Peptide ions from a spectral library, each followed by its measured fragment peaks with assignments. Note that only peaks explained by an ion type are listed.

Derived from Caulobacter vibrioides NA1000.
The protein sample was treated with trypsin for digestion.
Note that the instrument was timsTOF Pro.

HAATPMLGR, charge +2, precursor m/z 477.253
    280.140(13.9) = b_3
    328.198(8.0) = y_3-17
    363.175(18.8) = b_4-18
    390.201(13.3) = b_8^2
    556.293(47.3) = y_5-17
    573.315(19.7) = y_5
    727.390(8.4) = y_7-18
    728.379(9.1) = y_7-17
    745.403(60.2) = y_7
    798.427(8.4) = y_8-18
    816.441(100.0) = y_8
Probability: 98%

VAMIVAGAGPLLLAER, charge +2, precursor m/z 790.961
    228.136(2.5) = VAG internal
    302.153(55.1) = b_3
    316.169(4.7) = AMI internal
    324.228(2.9) = PLL internal
    341.219(7.2) = IVAG internal
    375.195(7.6) = y_3
    387.241(22.4) = a_4
    415.239(51.4) = b_4
    471.255(5.0) = y_4-17
    486.309(18.7) = a_5
    488.282(13.5) = y_4
    514.307(12.2) = b_5
    534.314(2.8) = y_11^2
    583.851(2.9) = y_12^2
    584.339(27.1) = y_5-17
    601.360(2.6) = y_5
    642.368(11.2) = b_7
    713.398(12.9) = b_8
    770.425(3.6) = b_9
    811.506(26.3) = y_7
    868.525(81.1) = y_8
    939.567(14.4) = y_9
    996.586(86.1) = y_10
    1067.620(100.0) = y_11
    1166.692(27.3) = y_12
    1410.803(3.6) = y_14
Probability: 99%

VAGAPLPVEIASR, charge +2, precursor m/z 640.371
    197.128(4.0) = PV internal
    228.133(25.1) = b_3
    243.135(3.3) = EI internal
    271.174(7.3) = a_4
    299.168(7.4) = b_4
    310.211(2.7) = LPV internal
    333.191(4.6) = y_3
    442.762(3.0) = y_8^2
    446.272(5.2) = y_4
    509.305(7.5) = b_6
    526.811(11.6) = y_10^2
    575.309(19.9) = y_5
    674.381(4.2) = y_6
    771.435(100.0) = y_7
    884.515(3.2) = y_8
    981.572(91.3) = y_9
    1000.574(4.4) = b_11-18
    1052.604(2.8) = y_10
    1109.629(13.1) = y_11
    1279.726(12.4) = prec
Probability: 99%

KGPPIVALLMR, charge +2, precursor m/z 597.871
    381.250(7.6) = PIVA internal
    456.790(7.0) = y_8^2
    505.313(95.1) = y_9^2
    505.814(100.0) = y_9^2 iso1
    533.824(10.6) = y_10^2
    588.865(12.3) = prec-18^2
    603.366(3.4) = y_5
    702.426(54.0) = y_6
    776.515(5.7) = b_8
    815.523(37.6) = y_7
    912.568(63.8) = y_8
    1009.614(16.8) = y_9
    1066.631(44.6) = y_10
Probability: 99%